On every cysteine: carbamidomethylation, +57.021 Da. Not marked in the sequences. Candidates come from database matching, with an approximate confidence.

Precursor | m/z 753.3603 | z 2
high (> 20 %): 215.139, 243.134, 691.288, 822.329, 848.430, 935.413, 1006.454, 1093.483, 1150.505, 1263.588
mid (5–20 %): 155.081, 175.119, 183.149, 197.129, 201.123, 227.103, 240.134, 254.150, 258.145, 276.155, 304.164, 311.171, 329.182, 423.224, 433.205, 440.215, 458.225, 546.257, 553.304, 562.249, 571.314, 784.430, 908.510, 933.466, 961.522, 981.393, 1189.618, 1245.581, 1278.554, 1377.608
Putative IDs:
* IELGSAIMEEEER (confident, 99%)
Modifications: none
Calculated monoisotopic mass: 1504.7079 Da
Precursor mass error: -1.2 ppm
Explained intensity: 76%
Bonds covered: 11 of 12
From protein: Cell shape-determining protein MreB (mreB, O67013)
Neutral mass: 1504.706 Da
Order taken from the database: I1-E2
Ions assigned:
m/z 175.119: y1
m/z 304.164: y2
m/z 433.205: y3
m/z 562.249: y4
m/z 691.288: y5
m/z 822.329: y6
m/z 935.413: y7
m/z 1006.454: y8
m/z 1093.483: y9
m/z 1150.505: y10
m/z 1263.588: y11
m/z 243.134: b2
m/z 571.314: b6
m/z 1245.581: y11-18
m/z 553.304: b6-18
m/z 215.139: a2
m/z 240.134: LGS-18 internal
m/z 258.145: LGS internal
m/z 329.182: LGSA internal
Likely co-fragmented peptide: KVDDDFYTVFEK [z=2] - y2 276.155, y3 423.224, b4 458.225, y7 933.466, y10 1278.554

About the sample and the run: Biological source: Aquifex aeolicus. Experimental condition: strain: VF5; material: cells; medium: SME mineral medium with thiosulfate under H2/CO2; time: late exponential phase; extract: total protein extract (5% SDS), S-Trap digestion. enzyme=trypsin. MS instrument: Q Exactive | fragmentation: HCD.